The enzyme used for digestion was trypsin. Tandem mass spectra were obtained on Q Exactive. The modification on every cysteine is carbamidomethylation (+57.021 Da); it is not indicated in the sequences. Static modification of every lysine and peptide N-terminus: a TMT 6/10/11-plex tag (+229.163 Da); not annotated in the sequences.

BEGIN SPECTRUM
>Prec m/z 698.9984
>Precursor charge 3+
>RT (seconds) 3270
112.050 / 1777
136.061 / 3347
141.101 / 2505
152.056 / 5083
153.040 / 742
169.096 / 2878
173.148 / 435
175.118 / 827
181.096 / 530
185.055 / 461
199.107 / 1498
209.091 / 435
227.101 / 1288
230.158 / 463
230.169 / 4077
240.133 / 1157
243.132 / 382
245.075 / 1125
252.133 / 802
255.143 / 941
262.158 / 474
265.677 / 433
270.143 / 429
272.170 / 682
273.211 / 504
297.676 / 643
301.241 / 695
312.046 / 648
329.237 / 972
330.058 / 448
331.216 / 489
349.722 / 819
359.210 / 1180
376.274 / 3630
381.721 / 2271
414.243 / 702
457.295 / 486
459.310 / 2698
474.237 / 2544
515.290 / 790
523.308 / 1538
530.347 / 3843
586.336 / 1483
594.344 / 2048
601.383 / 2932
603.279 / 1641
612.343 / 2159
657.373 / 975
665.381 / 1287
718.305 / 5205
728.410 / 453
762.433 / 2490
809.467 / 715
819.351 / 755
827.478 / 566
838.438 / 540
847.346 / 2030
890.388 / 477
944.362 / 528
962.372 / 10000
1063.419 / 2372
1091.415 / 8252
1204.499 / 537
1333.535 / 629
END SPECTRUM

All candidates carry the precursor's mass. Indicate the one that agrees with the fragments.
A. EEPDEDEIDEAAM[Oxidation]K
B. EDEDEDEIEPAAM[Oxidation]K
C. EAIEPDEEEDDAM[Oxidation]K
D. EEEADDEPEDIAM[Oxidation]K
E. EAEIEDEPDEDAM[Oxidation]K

Choice B (EDEDEDEIEPAAM[Oxidation]K). Matched b and y ions: 7 for A, 17 for B, 6 for C, 6 for D and 6 for E.

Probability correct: 99%
Marked peaks:
mz,ion
376.27,y1
523.31,y2
262.16,y2 2+
594.34,y3
297.68,y3 2+
665.38,y4
762.43,y5
381.72,y5 2+
359.21,b1
474.24,b2
603.28,b3
718.31,b4
847.35,b5
962.37,b6
1091.42,b7
1204.50,b8
1333.54,b9
459.31,y2-CH4SO
230.16,y2-CH4SO 2+
530.35,y3-CH4SO
265.68,y3-CH4SO 2+
601.38,y4-CH4SO
349.72,y5-CH4SO 2+
827.48,y6-CH4SO
944.36,b6-H2O
331.22,a1
819.35,a5
1063.42,a7
141.10,internal PA-CO
169.10,internal PA
199.11,internal EP-CO
209.09,internal EP-H2O
227.10,internal EP
240.13,internal PAA
243.13,internal EI
245.08,internal DE
230.17,cleaved tag